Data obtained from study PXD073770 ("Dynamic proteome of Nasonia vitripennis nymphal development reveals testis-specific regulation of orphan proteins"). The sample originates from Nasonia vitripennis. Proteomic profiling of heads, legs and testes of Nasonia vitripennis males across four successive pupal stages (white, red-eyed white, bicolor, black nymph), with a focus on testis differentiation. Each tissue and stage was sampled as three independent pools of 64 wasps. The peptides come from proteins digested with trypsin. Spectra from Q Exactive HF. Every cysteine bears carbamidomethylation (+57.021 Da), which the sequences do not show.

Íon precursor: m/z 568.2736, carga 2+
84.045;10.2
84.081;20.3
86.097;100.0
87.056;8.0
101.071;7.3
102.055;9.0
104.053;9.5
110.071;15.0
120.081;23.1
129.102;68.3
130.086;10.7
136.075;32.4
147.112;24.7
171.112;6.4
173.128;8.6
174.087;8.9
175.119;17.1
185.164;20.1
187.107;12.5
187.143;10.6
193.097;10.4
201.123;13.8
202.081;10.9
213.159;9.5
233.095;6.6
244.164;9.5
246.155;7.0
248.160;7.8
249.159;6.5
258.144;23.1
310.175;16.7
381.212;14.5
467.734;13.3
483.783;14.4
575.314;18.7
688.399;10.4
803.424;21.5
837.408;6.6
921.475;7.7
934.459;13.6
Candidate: NSMDISALER [0.99]
Modified residues: none
Theoretical neutral mass: 1134.5339 Da
Intensity explained: 38%
Bond coverage: 5 of 9
Order taken from the database: N1-S2, S6-E9
Identified fragments:
84.045;10.2 immonium E-H2O
84.081;20.3 unknown
86.097;100.0 immonium L/I
87.056;8.0 a(1)
101.071;7.3 unknown
102.055;9.0 immonium E
104.053;9.5 immonium M
110.071;15.0 unknown
120.081;23.1 unknown
129.102;68.3 unknown
130.086;10.7 unknown
136.075;32.4 unknown
147.112;24.7 unknown
171.112;6.4 unknown
173.128;8.6 unknown
174.087;8.9 a(2)
175.119;17.1 y(1)
185.164;20.1 unknown
187.107;12.5 unknown
187.143;10.6 unknown
193.097;10.4 unknown
201.123;13.8 unknown
202.081;10.9 b(2)
213.159;9.5 unknown
233.095;6.6 unknown
244.164;9.5 unknown
246.155;7.0 unknown
248.160;7.8 unknown
249.159;6.5 unknown
258.144;23.1 unknown
310.175;16.7 unknown
381.212;14.5 unknown
467.734;13.3 y(8)(2+)
483.783;14.4 unknown
575.314;18.7 y(5)
688.399;10.4 y(6)
803.424;21.5 y(7)
837.408;6.6 unknown
921.475;7.7 unknown
934.459;13.6 y(8)